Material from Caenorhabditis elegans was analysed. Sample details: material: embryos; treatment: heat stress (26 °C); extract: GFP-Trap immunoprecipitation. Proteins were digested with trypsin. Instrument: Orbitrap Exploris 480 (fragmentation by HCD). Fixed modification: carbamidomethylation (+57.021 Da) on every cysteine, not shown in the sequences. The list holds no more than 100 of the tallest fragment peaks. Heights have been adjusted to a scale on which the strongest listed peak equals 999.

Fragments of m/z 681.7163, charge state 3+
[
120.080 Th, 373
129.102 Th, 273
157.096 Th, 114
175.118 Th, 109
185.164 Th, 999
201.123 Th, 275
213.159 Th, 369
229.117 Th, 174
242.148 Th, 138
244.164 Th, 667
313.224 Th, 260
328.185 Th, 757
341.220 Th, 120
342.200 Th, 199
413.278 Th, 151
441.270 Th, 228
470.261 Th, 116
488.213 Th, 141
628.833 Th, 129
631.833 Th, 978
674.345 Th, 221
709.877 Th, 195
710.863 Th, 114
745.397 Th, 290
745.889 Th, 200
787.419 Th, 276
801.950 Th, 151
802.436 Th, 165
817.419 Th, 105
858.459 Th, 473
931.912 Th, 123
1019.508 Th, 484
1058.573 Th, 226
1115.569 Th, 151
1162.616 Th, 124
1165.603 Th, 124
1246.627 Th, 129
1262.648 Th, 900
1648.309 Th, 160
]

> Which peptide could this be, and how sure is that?
LVDIIAGVPSDYKDSLLPK (0.99)

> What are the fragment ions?
129.10	y1-H2O
157.10	GV internal
185.16	a2
201.12	SL internal
213.16	b2
229.12	DI internal
242.15	IAG internal
244.16	y2
328.19	b3
341.22	IAGV internal
342.20	DII internal
441.27	b4
631.83	y11(2+)
709.88	y13(2+)
745.40	y14(2+)
1165.60	y10
1262.65	y11

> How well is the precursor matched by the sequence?
By calculation the m/z is 681.7173, which means an error of -1.4 ppm.

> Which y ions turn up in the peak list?
y2, y10, y11, y13 and y14.